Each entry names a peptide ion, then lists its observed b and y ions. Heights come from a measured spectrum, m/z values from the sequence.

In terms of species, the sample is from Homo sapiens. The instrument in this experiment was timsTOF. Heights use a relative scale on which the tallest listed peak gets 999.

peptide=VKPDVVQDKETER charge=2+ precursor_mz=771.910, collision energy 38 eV
1315.649;255(y11) 1218.596;490(y10) 1103.569;95(y9) 1009.568;204(b9) 1004.501;623(y8)
905.432;668(y7) 881.473;350(b8) 777.374;681(y6) 766.446;535(b7) 662.347;999(y5)
638.387;191(b6) 539.319;375(b5) 534.252;744(y4) 405.209;395(y3) 304.162;471(y2)
228.171;274(b2)

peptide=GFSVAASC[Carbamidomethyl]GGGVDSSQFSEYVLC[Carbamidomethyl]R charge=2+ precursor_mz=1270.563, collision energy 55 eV
1201.567;223(y9) 1050.467;183(b12) 951.399;269(b11) 926.440;385(y7) 780.334;249(b8)
710.365;254(y5) 620.304;172(b7) 547.302;274(y4) 533.272;198(b6) 462.235;264(b5)
448.234;999(y3) 391.198;238(b4) 335.150;335(y2) 292.129;370(b3)

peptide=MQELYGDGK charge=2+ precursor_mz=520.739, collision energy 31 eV
909.431;250(y8) 781.373;659(y7) 652.330;445(y6) 539.246;999(y5) 502.233;450(b4)
389.149;268(b3) 376.183;990(y4) 319.161;390(y3) 260.106;400(b2) 204.134;350(y2)

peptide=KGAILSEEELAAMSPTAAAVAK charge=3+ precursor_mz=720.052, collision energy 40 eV
1141.610;138(b11) 1088.577;200(y12) 1070.573;120(b10) 1017.540;138(y11) 957.489;200(b9)
946.503;271(y10) 828.446;417(b8) 815.462;275(y9) 728.430;999(y8) 699.404;258(b7)
672.347;298(b13++) 631.377;186(y7) 606.827;426(b12++) 571.309;586(b11++) 570.361;271(b6)
535.790;440(b10++) 530.330;280(y6) 483.329;466(b5) 479.248;346(b9++) 459.293;382(y5)
414.727;364(b8++) 388.255;289(y4) 370.245;462(b4) 218.150;355(y2)

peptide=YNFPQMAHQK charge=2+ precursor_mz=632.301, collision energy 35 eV
1100.531;597(y9) 986.488;689(y8) 839.419;241(y7) 614.308;746(y5) 483.267;379(y4)
412.230;964(y3) 278.114;999(b2)

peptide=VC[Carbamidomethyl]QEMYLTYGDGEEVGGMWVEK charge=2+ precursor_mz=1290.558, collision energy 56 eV
1360.555;558(b11) 1220.562;287(y11) 1188.506;434(b9) 1163.540;155(y10) 1034.498;441(y9)
1025.443;472(b8) 924.395;186(b7) 905.455;619(y8) 806.387;457(y7) 749.365;441(y6)
692.344;999(y5) 648.248;596(b5) 561.303;635(y4) 517.208;441(b4)

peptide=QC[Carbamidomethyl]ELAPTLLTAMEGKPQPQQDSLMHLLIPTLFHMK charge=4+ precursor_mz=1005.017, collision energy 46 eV
1187.624;999(y20++) 1075.068;270(y18++) 986.549;445(y8) 873.465;539(y7) 602.260;168(b5)
531.223;277(b4) 418.139;343(b3) 415.212;802(y3) 289.096;204(b2)

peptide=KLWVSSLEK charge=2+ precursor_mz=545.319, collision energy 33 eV
961.535;650(y8) 943.525;572(b8) 848.451;553(y7) 814.482;437(b7) 701.398;495(b6)
662.372;718(y6) 563.304;689(y5) 476.271;475(y4) 428.266;999(b3) 389.239;417(y3)
276.155;795(y2)

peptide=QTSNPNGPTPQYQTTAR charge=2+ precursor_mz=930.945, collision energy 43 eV
1219.607;473(y11) 1162.585;569(y10) 964.485;559(y8) 796.358;408(b8) 739.373;999(y6)
448.251;569(y4) 431.188;730(b4)

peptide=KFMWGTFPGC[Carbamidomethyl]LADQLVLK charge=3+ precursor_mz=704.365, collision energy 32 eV
1213.661;405(y11) 1212.533;456(b10) 1116.608;448(y10) 1059.587;439(y9) 899.556;250(y8)
898.428;629(b7) 786.472;181(y7) 751.360;534(b6) 715.435;758(y6) 680.868;999(y12++)
607.334;603(y11++) 606.770;620(b10++) 600.408;207(y5) 593.290;792(b4)

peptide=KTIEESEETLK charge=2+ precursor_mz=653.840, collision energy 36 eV
1178.579;654(y10) 1077.531;316(y9) 1047.484;338(b9) 964.447;573(y8) 946.436;426(b8)
835.404;470(y7) 817.394;301(b7) 706.362;441(y6) 688.351;602(b6) 601.319;617(b5)
490.287;646(y4) 472.277;999(b4) 361.245;301(y3)